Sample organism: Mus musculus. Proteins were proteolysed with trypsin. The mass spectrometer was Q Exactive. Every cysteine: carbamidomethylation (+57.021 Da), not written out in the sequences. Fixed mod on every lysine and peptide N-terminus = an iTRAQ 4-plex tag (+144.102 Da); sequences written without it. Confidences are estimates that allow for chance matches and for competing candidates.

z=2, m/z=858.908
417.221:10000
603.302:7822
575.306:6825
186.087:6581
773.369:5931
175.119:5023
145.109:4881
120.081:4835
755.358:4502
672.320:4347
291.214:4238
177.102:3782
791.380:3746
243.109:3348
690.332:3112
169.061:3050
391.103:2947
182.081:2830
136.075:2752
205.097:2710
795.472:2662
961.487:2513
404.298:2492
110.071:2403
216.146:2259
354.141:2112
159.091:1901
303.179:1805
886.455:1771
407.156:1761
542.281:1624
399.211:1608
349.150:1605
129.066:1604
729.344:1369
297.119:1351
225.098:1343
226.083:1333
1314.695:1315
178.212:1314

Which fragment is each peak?
182.081 y1 +Y
216.146 b1 +A
303.179 b2 +S
417.221 b3 +N
603.302 b4 +W
690.332 b5 +S
791.380 b6 +T
961.487 b8 +IG
349.150 y3-H2O
407.156 y4-NH3
399.211 b3-H2O
672.320 b5-H2O
773.369 b6-H2O
886.455 b7-H2O
575.306 a4
177.102 internal GF-CO
186.087 internal GQ
205.097 internal GF
243.109 internal GQG
120.081 imm(F)
136.075 imm(Y)
159.091 imm(W)
145.109 tag ion

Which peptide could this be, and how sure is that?
ASNWSTIGFGQGQGY
Certainty: 99%

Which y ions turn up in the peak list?
y1.